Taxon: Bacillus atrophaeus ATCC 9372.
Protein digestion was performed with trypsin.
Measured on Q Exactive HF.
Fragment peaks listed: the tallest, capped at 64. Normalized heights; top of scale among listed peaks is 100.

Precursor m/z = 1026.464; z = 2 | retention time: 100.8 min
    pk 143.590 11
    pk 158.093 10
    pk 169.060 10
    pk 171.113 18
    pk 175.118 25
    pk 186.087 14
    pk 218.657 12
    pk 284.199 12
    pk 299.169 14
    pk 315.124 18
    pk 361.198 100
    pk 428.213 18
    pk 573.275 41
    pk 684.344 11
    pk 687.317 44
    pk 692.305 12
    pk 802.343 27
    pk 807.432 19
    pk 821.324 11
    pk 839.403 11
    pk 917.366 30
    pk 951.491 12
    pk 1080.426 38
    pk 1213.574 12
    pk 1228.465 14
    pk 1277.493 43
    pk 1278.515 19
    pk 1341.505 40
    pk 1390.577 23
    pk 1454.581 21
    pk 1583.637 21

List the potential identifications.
{"GIIGQEINM(ox)YDDNPDWR": 0.99}

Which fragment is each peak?
158.093 is y1-NH3, 171.113 is b2, 175.118 is y1, 186.087 is int GQ, 284.199 is b3, 299.169 is int IGQ, 361.198 is y2, 428.213 is int IGQE, 573.275 is y4, 687.317 is y5, 802.343 is y6, 807.432 is b8-H2O, 917.366 is y7, 1080.426 is y8, 1341.505 is y10, 1454.581 is y11, 1583.637 is y12

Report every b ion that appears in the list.
b2 and b3.

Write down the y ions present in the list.
y1, y2, y4, y5, y6, y7, y8, y10, y11 and y12.

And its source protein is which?
Processing protease (BATR1942_06235, A0ABM5LWW2), residues 138 to 154.

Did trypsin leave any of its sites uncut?
None present.